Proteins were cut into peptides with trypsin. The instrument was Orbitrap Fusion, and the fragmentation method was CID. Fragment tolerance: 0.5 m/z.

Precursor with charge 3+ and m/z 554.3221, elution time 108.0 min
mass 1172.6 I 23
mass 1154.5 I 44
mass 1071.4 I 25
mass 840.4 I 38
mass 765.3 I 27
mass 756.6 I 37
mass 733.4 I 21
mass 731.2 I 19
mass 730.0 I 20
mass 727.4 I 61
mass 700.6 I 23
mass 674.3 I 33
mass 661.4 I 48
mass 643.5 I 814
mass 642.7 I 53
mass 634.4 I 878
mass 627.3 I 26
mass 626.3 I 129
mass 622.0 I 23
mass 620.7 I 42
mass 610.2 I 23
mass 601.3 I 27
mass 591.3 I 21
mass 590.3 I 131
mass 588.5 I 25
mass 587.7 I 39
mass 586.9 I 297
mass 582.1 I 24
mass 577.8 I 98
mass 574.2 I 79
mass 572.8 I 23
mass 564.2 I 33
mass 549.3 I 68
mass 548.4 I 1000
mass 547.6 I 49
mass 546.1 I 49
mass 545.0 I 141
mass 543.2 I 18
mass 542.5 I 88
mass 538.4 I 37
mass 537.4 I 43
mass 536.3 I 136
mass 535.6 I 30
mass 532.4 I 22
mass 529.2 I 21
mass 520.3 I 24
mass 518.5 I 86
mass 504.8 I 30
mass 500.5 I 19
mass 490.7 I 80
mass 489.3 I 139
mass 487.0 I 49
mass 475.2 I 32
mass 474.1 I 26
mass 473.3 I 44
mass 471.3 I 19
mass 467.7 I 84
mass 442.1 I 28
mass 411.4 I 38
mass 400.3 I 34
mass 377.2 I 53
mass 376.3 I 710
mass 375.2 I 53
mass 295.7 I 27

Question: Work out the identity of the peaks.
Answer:
- y1 +K[+229.1629], 376.3
- y2 +L, 489.3
- y3 +T, 590.3
- y4 +A, 661.4
- y6++ +LC[+57.0215], 467.7
- y7++ +T, 518.5
- y10++ +QIA, 674.3
- b4, 442.1
- b6 +IA, 626.3
- b7 +T, 727.4
- b8 +L, 840.4
- b10 +C[+57.0215]A, 1071.4
- b10++, 536.3
- b11 +T, 1172.6
- b11++, 586.9
- b12++ +L, 643.5
- y2-H2O, 471.3
- y8-H2O++, 545.0
- b11-H2O, 1154.5
- b11-H2O++, 577.8
- b12-H2O++, 634.4
- prec-H2O+++, 548.4
- y1 isotope, 377.2
- y3 isotope, 591.3
- b6 isotope, 627.3

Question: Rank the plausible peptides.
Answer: LAEQIATLC[+57.0215]ATLK[+229.1629]
Confidence: 0.99
Not ruled out: none